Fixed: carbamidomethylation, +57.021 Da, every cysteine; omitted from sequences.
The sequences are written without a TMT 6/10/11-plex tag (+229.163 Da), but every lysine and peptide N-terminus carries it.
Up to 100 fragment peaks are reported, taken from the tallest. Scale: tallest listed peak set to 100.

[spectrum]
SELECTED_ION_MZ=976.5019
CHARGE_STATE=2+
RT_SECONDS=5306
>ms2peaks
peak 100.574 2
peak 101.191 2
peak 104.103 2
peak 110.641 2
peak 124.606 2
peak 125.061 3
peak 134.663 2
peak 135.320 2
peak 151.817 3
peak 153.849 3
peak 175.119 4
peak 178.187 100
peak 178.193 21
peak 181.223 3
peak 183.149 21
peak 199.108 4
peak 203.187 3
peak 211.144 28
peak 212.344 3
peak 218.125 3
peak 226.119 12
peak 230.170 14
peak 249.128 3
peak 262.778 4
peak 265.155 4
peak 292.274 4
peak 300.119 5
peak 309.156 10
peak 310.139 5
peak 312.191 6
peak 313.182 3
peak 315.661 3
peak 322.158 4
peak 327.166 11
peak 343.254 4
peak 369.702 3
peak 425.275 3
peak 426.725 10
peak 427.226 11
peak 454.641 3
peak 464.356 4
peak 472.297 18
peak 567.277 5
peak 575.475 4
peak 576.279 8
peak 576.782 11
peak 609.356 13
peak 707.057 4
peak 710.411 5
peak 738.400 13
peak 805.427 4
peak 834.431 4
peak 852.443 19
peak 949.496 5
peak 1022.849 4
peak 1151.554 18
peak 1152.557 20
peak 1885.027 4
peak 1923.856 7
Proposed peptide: LEHENPSDPQTPLVF
Estimated probability: 0.99
Could also be: none close
Modified residues: only the fixed ones
Formula: C85[13C]4H135N20[15N]O28
Calculated mass: 1950.9890 Da
Intensity explained: 37%
Source protein: Presequence protease, mitochondrial (PITRM1, Q5JRX3)
Protein positions: 184-198
Taxon: Homo sapiens
Specificity: one end was not made by the enzyme
Stretches of unproven order: S7-D8, P9-L13, V14-F15
Assignments:
- intact tag, 230.170
- y2, 265.155
- int(PSD), 300.119
- int(PQT-H2O), 309.156
- int(TPL), 312.191
- int(PQT), 327.166
- b1, 343.254
- b2, 472.297
- b8-H2O^2+, 567.277
- b8^2+, 576.279
- b8^2+ isotope, 576.782
- b3, 609.356
- b4, 738.400
- b5-H2O, 834.431
- b5, 852.443
- b6, 949.496
- b8, 1151.554
- b8 isotope, 1152.557

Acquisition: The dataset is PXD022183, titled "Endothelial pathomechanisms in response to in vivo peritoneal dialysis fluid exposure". Sampled organism(s): Homo sapiens. Proteins were subjected to digestion with trypsin. MS2 spectra: HCD, acquired on Q Exactive.